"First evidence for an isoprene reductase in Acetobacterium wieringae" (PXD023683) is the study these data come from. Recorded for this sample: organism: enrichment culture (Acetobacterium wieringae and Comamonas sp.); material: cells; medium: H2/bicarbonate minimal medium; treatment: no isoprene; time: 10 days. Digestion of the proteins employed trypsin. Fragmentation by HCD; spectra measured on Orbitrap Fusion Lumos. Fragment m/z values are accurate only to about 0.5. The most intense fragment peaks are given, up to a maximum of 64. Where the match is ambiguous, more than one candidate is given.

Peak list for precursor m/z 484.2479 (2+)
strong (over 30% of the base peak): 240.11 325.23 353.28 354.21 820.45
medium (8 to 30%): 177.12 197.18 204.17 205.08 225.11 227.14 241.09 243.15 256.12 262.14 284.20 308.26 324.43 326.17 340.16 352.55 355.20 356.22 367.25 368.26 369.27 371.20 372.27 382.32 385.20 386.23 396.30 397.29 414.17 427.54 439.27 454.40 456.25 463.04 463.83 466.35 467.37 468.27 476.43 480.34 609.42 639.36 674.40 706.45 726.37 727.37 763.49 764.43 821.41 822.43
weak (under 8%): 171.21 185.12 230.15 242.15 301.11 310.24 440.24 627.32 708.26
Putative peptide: FGGPELYGK, 99%
Molecular formula: C46H66N10O13
Termini: one end was not made by the enzyme
Order taken from the database: G8-K9
What each peak is: 177.12 a2 | 204.17 y2 | 205.08 b2 | 262.14 b3 | 367.25 y3 | 368.26 y3 iso1 | 382.32 y7(2+) | 480.34 y4 | 609.42 y5 | 706.45 y6 | 763.49 y7 | 820.45 y8